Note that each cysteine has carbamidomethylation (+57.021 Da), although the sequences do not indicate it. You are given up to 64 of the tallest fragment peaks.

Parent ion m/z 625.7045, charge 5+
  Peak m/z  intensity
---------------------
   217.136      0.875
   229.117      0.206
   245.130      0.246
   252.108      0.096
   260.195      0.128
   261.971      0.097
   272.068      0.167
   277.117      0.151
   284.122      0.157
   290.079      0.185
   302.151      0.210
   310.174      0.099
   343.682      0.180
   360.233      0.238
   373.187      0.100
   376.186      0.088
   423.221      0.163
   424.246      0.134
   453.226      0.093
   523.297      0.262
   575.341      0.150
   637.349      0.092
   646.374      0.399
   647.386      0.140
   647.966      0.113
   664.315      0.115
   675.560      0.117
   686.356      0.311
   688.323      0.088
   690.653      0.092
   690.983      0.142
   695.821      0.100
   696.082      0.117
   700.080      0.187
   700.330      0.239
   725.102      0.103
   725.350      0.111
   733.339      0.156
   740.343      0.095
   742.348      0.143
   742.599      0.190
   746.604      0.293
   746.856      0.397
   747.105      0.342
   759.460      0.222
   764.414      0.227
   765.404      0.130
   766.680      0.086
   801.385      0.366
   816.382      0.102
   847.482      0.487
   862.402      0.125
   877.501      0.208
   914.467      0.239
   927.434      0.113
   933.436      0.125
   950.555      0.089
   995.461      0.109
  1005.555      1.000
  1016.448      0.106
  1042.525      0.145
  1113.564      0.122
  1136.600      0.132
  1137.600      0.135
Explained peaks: y3 360.233; y4 523.297; y5 686.356; y5^2 343.682; y6 801.385; y7 914.467; y8 1042.525; y9 1113.564; y16^2 995.461; y18^3 740.343; y20^3 816.382; b2 229.117; b3-H2O 310.174
First choice: (ac)-VSVVNHIDTQHQDMLHDAQLDYYGKR, 90%
PTMs: acetylation on the N-terminus
Calculated mass: 3123.4832 Da
Precursor mass error: +0.9 ppm
Intensity explained: 20%
Cleavages seen: 11 of 25
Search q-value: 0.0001
Source protein: Protein SEC13 homolog (TRIADDRAFT_24138, B3RUX0)
Position in protein: 1-26
Precursor neutral mass: 3123.486 Da

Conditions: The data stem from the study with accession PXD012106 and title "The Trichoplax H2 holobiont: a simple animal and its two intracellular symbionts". Sampled organism(s): Trichoplax sp. H2. Experimental condition: material: whole animals. Protease for the digest: trypsin. The spectra come from Q Exactive, and fragmentation was by HCD.